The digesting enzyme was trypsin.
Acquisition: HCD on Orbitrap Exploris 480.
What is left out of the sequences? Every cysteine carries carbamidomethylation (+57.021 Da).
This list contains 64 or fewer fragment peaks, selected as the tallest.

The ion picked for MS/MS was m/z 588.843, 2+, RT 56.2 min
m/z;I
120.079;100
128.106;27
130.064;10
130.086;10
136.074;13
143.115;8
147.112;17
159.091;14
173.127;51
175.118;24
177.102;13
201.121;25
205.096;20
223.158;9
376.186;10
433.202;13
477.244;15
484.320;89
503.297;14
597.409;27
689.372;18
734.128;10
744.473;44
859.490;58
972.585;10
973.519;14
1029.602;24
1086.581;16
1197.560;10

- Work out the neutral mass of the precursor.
  It comes to 1175.671 Da, via (m/z − 1.00728) × 2.

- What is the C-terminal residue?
  Arginine, symbol R.

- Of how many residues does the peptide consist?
  It contains 10 residues.

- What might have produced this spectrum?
  FGLDFIPLVR (prob. 99%)

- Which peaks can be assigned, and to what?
  120.08 = immonium F, 175.12 = y1+, 177.10 = a2+, 205.10 = b2+, 376.19 = internal-LDF, 433.20 = b4+, 484.32 = y4+, 597.41 = y5+, 744.47 = y6+, 859.49 = y7+, 972.59 = y8+, 1029.60 = y9+

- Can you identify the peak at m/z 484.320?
  The ion observed at m/z 484.320 is y4+. It represents the last 4 residues (PLVR), charge 1+.